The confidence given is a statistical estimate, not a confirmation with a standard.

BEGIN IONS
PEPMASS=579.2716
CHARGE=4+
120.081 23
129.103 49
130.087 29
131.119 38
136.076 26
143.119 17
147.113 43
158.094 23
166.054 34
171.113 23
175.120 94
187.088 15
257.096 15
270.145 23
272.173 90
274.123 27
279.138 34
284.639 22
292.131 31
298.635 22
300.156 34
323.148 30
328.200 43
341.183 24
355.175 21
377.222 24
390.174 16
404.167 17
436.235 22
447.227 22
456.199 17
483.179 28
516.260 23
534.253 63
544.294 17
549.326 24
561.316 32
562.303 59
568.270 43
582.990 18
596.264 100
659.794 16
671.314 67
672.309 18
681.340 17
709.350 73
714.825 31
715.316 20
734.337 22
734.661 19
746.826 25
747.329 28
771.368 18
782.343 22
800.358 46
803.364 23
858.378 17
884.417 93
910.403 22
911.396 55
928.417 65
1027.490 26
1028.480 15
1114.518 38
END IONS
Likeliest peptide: IC(cam)ANHLISSGM(ox)SVQEHSGNEK, probability 0.99
PTMs: carbamidomethylation on C2 and oxidation on M11; Formula: C93H152N30O35S2; Calculated monoisotopic mass: 2313.0478 Da; Explained intensity: 52%; Backbone bonds with an ion: 14 of 20; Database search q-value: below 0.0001; Neutral mass: 2313.057 Da; Stretches of unproven order: A3-H5, G10-M11, G18-E20
Peak assignments: y1-H2O+ = 129.103; y1-NH3+ = 130.087; y1+ = 147.113; y3-NH3++ = 187.088; b2+ = 274.123; b5++ = 298.635; internal ANH = 323.148; b6++ = 355.175; internal ANHL = 436.235; y4+ = 447.227; y8-NH3++ = 456.199; internal C(cam)ANH = 483.179; y5+ = 534.253; a5+ = 568.270; b5+ = 596.264; y12++ = 659.794; y6+ = 671.314; b6+ = 709.350; y14-CH4SO++ = 714.825; y20+++ = 734.337; y14++ = 746.826; y14++ isotope = 747.329; y15-CH4SO++ = 771.368; y7-H2O+ = 782.343; y7+ = 800.358; y15++ = 803.364; y8-H2O+ = 910.403; y8-NH3+ = 911.396; y8+ = 928.417; y9+ = 1027.490; y10+ = 1114.518

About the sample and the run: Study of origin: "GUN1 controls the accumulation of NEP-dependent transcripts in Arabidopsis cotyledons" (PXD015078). Taxonomy: Arabidopsis thaliana. Sample conditions: strain: Col-0; genotype: wild type; material: seedlings (cotyledons); treatment: none (no lincomycin); time: 6 days after sowing; extract: soluble protein fraction. Cleavage enzyme: trypsin. Acquisition was done on Q Exactive.